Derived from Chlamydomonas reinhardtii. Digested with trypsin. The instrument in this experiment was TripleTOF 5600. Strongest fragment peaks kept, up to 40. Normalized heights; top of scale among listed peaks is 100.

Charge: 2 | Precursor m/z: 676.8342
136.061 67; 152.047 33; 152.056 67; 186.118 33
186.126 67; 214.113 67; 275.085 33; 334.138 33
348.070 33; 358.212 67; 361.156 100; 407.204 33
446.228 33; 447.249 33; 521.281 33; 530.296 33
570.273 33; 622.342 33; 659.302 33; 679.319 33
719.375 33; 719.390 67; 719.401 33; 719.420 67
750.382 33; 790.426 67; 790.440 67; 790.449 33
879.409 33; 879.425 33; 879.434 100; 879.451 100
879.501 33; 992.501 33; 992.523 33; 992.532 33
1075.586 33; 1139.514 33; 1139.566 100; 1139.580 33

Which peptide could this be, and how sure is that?
NVM(ox)IEQTYGGPK
Estimated probability: 99%

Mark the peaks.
[(186.126, "a2+"), (358.212, "y4+"), (361.156, "b3+"), (521.281, "y5+"), (570.273, "y10++"), (750.382, "y7+"), (879.425, "y8+"), (992.501, "y9+"), (1139.566, "y10+")]